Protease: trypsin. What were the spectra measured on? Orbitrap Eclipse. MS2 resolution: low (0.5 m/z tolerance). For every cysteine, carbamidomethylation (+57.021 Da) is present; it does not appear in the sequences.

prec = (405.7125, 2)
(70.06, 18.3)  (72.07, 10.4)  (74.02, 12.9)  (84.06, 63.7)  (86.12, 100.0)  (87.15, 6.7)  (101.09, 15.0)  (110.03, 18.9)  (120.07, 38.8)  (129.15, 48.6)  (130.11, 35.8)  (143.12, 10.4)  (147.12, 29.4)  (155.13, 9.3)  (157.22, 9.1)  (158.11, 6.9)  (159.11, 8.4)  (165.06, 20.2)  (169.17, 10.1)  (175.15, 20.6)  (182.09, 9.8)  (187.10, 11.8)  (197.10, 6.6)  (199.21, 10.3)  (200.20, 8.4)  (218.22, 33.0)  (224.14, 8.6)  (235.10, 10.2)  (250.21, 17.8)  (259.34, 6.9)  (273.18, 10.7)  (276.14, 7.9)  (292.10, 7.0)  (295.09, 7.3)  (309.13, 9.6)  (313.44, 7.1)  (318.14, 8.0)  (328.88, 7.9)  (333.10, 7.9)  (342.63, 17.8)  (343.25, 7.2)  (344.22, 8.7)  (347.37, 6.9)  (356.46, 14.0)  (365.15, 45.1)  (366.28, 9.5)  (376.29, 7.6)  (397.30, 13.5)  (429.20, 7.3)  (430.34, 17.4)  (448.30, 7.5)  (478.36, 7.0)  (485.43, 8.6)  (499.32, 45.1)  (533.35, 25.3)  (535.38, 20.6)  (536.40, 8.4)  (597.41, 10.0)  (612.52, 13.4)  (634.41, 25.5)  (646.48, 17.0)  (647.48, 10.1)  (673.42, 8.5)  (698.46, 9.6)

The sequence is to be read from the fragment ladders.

Precursor neutral mass is 809.410 Da (m/z 405.7125, charge state 2+).

y-ion ladder, read starting at the C-terminus, from H2O plus a proton (19.018):
y1 147.12: +128.10 = K/Q
y2 218.22: +71.10 = A
y3 365.15: +146.93 = F
y4 478.36: +113.21 = L/I
y5 535.38: +57.02 = G
From the last y ion up to MH+: 275.04 = perhaps C(+57.02) + D, or F + K/Q, or K/Q + M(+15.99) (order unknown)

b-ion ladder, read starting at the N-terminus, from a single proton (1.007):
b2 276.14: +275.13 = perhaps C(+57.02) + D, or F + K/Q, or K/Q + M(+15.99) (order unknown)
b3 333.10: +56.96 = G

Together the steps give [275.13 Da]GLFA(K/Q), with each open stretch written as its mass. Mass does not tell L from I, so L stands for either.

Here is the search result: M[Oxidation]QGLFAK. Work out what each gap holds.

275.13 Da is M[Oxidation]Q, whose residues add up to 275.094.
The whole peptide comes to 809.411 Da, against 809.410 measured.

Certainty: 0.99
Fragment annotation: 86.12 (imm. L/I), 129.15 (y1-H2O), 365.15 (y3), 218.22 (y2), 147.12 (y1), 535.38 (y5), 646.48 (b6-H2O or y6-NH3), 366.28 (y3+i), 536.40 (y5+i), 333.10 (b3), 276.14 (b2), 429.20 (b4-NH3), 478.36 (y4), 347.37 (y3-H2O)